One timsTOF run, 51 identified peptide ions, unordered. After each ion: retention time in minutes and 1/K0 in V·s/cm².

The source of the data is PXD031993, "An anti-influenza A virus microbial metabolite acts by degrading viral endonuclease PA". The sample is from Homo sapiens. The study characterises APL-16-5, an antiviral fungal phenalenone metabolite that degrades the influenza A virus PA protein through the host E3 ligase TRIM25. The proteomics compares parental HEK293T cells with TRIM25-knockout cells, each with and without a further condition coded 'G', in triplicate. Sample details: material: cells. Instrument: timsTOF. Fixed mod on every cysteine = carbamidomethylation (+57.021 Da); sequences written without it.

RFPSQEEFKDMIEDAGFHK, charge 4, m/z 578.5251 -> 1/K0 0.866, RT 56.9 min
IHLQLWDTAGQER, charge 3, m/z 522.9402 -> 1/K0 0.783, RT 47.5 min
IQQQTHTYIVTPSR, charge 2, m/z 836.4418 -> 1/K0 1.103, RT 20.2 min
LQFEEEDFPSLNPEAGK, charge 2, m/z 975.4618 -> 1/K0 1.172, RT 62.2 min
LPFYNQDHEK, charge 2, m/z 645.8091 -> 1/K0 0.960, RT 23.3 min
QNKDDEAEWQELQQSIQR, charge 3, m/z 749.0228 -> 1/K0 0.891, RT 47.0 min
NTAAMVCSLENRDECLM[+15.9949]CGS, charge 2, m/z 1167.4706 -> 1/K0 1.225, RT 44.1 min
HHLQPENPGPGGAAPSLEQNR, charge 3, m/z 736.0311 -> 1/K0 0.892, RT 18.0 min
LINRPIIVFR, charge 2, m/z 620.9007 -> 1/K0 0.974, RT 47.0 min
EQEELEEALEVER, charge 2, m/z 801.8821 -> 1/K0 1.054, RT 46.8 min
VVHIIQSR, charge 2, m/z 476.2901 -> 1/K0 0.855, RT 12.6 min
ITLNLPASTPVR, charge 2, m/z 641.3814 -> 1/K0 0.948, RT 51.2 min
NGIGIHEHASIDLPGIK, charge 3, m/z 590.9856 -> 1/K0 0.887, RT 42.7 min
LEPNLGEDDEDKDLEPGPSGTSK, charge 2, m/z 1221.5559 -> 1/K0 1.272, RT 31.8 min
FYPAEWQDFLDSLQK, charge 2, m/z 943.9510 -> 1/K0 1.124, RT 85.6 min
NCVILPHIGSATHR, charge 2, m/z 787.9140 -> 1/K0 1.062, RT 29.1 min
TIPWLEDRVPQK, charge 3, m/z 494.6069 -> 1/K0 0.784, RT 47.1 min
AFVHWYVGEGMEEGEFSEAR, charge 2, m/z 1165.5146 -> 1/K0 1.268, RT 59.5 min
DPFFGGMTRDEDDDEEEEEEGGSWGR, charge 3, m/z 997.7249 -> 1/K0 0.990, RT 54.1 min
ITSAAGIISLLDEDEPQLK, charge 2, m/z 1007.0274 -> 1/K0 1.208, RT 81.8 min
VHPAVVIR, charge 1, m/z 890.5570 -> 1/K0 1.148, RT 15.2 min
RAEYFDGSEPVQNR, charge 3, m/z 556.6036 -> 1/K0 0.870, RT 19.3 min
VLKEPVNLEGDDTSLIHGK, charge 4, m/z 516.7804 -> 1/K0 0.860, RT 38.7 min
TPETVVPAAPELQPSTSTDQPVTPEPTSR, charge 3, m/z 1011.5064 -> 1/K0 1.074, RT 51.7 min
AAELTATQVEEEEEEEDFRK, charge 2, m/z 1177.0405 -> 1/K0 1.338, RT 36.5 min
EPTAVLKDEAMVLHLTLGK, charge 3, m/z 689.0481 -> 1/K0 0.960, RT 70.3 min
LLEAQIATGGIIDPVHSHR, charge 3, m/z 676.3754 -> 1/K0 0.914, RT 48.9 min
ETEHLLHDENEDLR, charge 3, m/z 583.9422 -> 1/K0 0.869, RT 17.6 min
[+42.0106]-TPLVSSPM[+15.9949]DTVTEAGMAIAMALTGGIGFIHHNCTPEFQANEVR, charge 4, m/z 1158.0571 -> 1/K0 1.265, RT 87.4 min
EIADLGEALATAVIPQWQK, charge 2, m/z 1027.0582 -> 1/K0 1.219, RT 85.4 min
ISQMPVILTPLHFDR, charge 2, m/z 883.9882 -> 1/K0 1.181, RT 70.4 min
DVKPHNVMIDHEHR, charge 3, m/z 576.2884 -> 1/K0 0.881, RT 8.1 min
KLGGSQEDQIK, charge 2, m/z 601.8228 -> 1/K0 0.938, RT 7.8 min
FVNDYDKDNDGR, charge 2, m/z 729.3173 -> 1/K0 0.985, RT 10.5 min
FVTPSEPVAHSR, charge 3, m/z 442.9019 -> 1/K0 0.805, RT 19.0 min
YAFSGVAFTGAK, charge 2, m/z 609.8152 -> 1/K0 0.938, RT 48.1 min
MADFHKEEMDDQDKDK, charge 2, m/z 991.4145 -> 1/K0 1.158, RT 9.4 min
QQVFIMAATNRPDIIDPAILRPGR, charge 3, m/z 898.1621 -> 1/K0 1.069, RT 67.6 min
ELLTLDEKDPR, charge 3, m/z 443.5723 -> 1/K0 0.812, RT 30.9 min
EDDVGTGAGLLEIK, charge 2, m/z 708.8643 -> 1/K0 1.000, RT 51.9 min
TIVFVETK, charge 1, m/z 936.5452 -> 1/K0 1.254, RT 35.7 min
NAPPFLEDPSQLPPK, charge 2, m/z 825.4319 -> 1/K0 1.077, RT 54.6 min
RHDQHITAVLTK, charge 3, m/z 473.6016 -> 1/K0 0.796, RT 10.2 min
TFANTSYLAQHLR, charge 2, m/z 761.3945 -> 1/K0 1.109, RT 39.5 min
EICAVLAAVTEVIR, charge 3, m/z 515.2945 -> 1/K0 0.854, RT 86.1 min
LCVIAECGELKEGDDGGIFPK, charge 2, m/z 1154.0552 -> 1/K0 1.312, RT 55.0 min
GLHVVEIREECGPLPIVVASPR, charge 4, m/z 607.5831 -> 1/K0 0.907, RT 59.3 min
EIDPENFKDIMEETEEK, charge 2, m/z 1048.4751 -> 1/K0 1.192, RT 59.5 min
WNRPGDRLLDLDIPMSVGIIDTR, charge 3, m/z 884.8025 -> 1/K0 1.129, RT 85.2 min
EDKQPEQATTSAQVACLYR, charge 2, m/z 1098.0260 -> 1/K0 1.209, RT 30.0 min
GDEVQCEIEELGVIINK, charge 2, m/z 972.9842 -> 1/K0 1.176, RT 79.9 min